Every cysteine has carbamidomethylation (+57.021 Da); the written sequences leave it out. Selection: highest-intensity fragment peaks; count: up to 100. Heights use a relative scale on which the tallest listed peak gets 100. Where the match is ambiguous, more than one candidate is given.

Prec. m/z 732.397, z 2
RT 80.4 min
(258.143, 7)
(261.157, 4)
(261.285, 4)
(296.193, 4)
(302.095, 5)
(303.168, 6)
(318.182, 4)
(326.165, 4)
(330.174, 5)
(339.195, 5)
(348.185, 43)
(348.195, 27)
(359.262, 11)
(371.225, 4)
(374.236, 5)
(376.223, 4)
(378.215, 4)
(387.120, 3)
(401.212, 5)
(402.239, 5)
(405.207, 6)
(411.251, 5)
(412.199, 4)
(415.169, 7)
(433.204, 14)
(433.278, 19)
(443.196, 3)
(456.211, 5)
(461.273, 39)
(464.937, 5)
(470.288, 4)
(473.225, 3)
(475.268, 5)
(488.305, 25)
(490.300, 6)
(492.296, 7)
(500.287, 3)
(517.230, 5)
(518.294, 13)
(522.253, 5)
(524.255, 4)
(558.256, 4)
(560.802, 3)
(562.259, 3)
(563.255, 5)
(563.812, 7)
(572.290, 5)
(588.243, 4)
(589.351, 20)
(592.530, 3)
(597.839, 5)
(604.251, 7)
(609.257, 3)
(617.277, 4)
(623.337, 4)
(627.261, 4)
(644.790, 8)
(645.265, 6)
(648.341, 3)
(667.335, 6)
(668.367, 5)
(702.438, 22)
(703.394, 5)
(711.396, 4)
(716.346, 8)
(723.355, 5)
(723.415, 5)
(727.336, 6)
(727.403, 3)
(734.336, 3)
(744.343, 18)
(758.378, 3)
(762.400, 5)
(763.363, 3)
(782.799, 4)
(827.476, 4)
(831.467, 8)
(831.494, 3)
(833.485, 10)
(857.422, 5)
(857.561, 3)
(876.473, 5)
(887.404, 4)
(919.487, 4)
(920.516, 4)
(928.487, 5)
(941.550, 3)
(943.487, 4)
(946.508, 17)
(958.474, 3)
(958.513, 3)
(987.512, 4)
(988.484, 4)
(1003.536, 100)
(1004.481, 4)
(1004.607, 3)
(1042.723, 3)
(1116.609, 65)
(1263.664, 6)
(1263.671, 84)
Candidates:
1. SIFLGDELTEVLK (99%)
Calculated monoisotopic mass: 1462.7919 Da | Cleavages seen: 9 of 12 | Neutral mass: 1462.779 Da | Termini: one end was not made by the enzyme
Assigned peaks: 1003.536: y(9), 1263.671: y(11), 1116.609: y(10), 461.273: b(4), 348.195: b(3), 488.305: y(4), 702.438: y(6), 589.351: y(5), 433.278: a(4), 744.343: b(7)-H2O, 946.508: y(8), 433.204: internal FLGD, 518.294: b(5), 359.262: y(3), 490.300: a(5), 302.095: internal GDE, 857.422: b(8)-H2O, 330.174: b(3)-H2O, 928.487: y(8)-H2O, 261.157: internal IF, 470.288: y(4)-H2O, 318.182: internal FLG, 623.337: y(11)-H2O^2, 500.287: b(5)-H2O, 473.225: internal ELTE, 831.494: y(7), 958.474: b(9)-H2O

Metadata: Proteins were proteolysed with trypsin.